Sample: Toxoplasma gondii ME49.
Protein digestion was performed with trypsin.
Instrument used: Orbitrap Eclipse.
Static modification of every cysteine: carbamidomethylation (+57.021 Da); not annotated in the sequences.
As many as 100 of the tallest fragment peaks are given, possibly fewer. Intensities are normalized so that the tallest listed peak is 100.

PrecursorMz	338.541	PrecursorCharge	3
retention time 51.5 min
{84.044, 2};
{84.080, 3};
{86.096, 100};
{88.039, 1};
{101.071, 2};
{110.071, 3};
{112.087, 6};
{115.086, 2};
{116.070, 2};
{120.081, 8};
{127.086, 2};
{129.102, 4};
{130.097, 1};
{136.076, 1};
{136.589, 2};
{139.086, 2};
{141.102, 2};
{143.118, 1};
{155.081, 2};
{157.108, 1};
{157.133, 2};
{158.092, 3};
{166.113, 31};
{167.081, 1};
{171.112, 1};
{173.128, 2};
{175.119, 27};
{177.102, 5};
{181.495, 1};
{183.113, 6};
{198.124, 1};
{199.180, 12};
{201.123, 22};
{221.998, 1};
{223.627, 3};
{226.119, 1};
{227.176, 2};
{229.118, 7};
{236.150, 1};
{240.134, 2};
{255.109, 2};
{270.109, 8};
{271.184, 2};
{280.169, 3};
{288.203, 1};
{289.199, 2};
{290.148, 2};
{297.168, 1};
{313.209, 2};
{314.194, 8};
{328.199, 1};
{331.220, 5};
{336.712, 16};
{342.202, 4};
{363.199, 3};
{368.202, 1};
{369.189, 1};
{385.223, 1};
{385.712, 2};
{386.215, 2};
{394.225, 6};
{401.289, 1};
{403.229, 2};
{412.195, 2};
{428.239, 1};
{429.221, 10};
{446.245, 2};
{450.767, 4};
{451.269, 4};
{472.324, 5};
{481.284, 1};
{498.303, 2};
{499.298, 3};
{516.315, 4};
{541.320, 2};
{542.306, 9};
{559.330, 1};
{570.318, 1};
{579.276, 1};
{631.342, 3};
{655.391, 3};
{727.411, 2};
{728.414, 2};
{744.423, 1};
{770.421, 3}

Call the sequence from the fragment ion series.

Converting the precursor at m/z 338.541 (3+) to neutral mass gives 1012.601 Da.

For the y series, read from the C-terminus and start from water plus a proton (19.018):
y1 175.119: +156.101 = R
y2 331.220: +156.101 = R
y3 446.245: +115.025 = D
y4 559.330: +113.085 = L/I
From the end of the y ladder to the whole peptide (MH+): 454.28 = residues not identified by this step

The b ions, taken from the N-terminus, build up from a proton (1.007):
b2 227.176: +226.169 = a gap consistent with L/I + L/I
b3 342.202: +115.026 = D

b 342.202 plus y 559.330 differs from the neutral mass plus two protons by 113.08 = L/I

From these steps alone: {226.169}DLLDRR. Mass does not tell L from I, so L stands for either.

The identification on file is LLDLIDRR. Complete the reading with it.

226.169 = LL (calculated 226.168)
Its calculated mass is 1012.603 Da, and the precursor gives 1012.601.

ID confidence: 0.99
Fragment assignments:
* 86.10 = imm L/I
* 88.04 = imm D
* 112.09 = imm R-17
* 157.11 = y1-18
* 158.09 = y1-17
* 166.11 = y2(2+)
* 175.12 = y1
* 199.18 = a2
* 201.12 = internal LD-28
* 223.63 = y3(2+)
* 227.18 = b2
* 229.12 = internal LD
* 280.17 = y4(2+)
* 313.21 = y2-18
* 314.19 = y2-17
* 328.20 = y5-17(2+)
* 331.22 = y2
* 336.71 = y5(2+)
* 342.20 = b3
* 385.22 = y6-18(2+)
* 385.71 = y6-17(2+)
* 394.23 = y6(2+)
* 428.24 = y3-18
* 429.22 = y3-17
* 446.25 = y3
* 450.77 = y7(2+)
* 451.27 = y7(2+)+i
* 498.30 = internal LIDR
* 541.32 = y4-18
* 542.31 = y4-17
* 559.33 = y4
* 655.39 = y5-17
* 770.42 = y6-17